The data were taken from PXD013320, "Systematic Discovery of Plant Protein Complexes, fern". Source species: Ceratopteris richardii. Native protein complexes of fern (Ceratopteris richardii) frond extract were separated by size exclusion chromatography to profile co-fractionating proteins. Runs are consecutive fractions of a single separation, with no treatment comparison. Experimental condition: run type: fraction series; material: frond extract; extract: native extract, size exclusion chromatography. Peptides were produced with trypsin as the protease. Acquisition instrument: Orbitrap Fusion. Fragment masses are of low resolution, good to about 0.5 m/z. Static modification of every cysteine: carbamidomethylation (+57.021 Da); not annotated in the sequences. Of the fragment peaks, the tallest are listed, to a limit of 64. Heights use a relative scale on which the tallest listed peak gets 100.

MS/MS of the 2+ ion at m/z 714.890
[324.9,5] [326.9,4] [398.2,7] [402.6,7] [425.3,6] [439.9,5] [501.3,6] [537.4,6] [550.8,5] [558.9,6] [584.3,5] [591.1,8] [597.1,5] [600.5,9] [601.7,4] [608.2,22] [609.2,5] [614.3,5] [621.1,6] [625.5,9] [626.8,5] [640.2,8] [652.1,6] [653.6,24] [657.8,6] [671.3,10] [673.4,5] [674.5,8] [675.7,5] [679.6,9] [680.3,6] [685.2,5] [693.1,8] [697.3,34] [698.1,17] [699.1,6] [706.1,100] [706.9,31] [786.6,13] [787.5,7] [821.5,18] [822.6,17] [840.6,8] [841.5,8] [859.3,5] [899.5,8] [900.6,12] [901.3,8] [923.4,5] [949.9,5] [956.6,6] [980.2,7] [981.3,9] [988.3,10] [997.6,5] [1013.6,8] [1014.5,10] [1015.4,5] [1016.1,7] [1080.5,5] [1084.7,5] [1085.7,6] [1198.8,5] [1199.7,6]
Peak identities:
  398.2 b4-H2O
  501.3 y5
  591.1 y12-H2O 2+
  600.5 y6
  671.3 y7
  706.1 p-H2O 2+
  706.9 p-NH3 2+
  786.6 y8
  787.5 y8 isotope
  899.5 y9
  1013.6 y10
  1080.5 b11-H2O
  1084.7 y11
  1198.8 y12
Best candidate: ETNANLDAVVALAK
Confidence: confident, 99%
Elemental formula: C61H105N17O22
Share of listed intensity explained: 35%
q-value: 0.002
Protein match: Xylose isomerase (KP509_03G048400, A0A8T2V7G7)
Protein's organism: Ceratopteris richardii
Order not shown by the fragments: E1-T2, V10-K14